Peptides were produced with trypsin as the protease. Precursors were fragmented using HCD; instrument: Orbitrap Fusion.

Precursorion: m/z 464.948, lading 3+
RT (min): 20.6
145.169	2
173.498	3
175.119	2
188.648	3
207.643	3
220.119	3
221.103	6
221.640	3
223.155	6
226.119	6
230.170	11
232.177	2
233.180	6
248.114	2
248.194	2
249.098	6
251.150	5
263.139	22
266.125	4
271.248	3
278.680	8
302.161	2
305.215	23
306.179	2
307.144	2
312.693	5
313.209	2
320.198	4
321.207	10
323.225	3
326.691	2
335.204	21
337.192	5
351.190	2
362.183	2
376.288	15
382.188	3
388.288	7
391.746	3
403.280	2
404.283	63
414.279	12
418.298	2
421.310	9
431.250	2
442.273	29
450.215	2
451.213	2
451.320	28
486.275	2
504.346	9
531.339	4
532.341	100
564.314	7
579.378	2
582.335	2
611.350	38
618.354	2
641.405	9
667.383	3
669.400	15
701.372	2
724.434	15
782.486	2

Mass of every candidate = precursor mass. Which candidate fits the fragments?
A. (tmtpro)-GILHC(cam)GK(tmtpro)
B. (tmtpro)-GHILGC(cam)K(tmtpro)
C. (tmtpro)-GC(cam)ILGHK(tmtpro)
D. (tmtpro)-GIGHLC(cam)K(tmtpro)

Answer: D

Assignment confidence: 0.95
Identified fragments:
ion	m/z
HL-CO internal	223.155
HL internal	251.150
cleaved tag	305.215
y2(2+)	306.179
b4(2+)	335.204
b5(2+)	391.746
y4(2+)	431.250
y1	451.320
a3	504.346
b3	532.341
y2	611.350
a4	641.405
b4	669.400
y3	724.434
b5	782.486